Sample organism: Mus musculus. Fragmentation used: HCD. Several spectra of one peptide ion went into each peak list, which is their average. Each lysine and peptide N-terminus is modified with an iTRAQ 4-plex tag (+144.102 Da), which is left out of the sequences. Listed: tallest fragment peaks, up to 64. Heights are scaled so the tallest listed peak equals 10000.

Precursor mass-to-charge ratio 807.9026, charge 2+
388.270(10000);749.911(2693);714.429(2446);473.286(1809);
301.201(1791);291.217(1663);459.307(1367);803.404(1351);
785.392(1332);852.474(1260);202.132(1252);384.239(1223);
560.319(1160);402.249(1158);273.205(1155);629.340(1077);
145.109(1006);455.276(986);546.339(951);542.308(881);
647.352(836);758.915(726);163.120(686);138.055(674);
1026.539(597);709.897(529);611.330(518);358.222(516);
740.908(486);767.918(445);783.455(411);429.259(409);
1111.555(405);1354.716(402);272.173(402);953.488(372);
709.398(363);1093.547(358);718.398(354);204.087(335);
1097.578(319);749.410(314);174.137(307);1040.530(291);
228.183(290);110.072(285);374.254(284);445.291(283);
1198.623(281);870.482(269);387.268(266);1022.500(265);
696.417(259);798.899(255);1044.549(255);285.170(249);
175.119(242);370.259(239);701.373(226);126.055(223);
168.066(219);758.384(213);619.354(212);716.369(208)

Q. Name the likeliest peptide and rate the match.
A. GVTASSSS[Phospho]PASAPK
Reliability: good

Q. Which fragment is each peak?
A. 145.109 [tag ion], 174.137 [a1+], 202.132 [b1+], 273.205 [a2+], 291.217 [y1+], 301.201 [b2+], 370.259 [y2-H2O+], 374.254 [a3+], 384.239 [b3-H2O+], 388.270 [y2+], 402.249 [b3+], 445.291 [a4+], 455.276 [b4-H2O+], 459.307 [y3+], 473.286 [b4+], 542.308 [b5-H2O+], 546.339 [y4+], 560.319 [b5+], 619.354 [a6+], 629.340 [b6-H2O+], 647.352 [b6+], 696.417 [y6-H2O+], 714.429 [y6+], 716.369 [b7-H2O+], 758.915 [p-H3PO4++], 783.455 [y7-H3PO4+], 798.899 [p-H2O++], 803.404 [b8-H3PO4+], 870.482 [y8-H3PO4+], 1044.549 [y10-H3PO4+]

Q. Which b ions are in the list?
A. b1, b2, b3, b4, b5 and b6.

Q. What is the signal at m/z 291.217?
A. m/z 291.217 represents y1+, namely the last residue (K), charge 1+.

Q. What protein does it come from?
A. Neural cell adhesion molecule 1 (Ncam1, P13595), residues 880 to 893.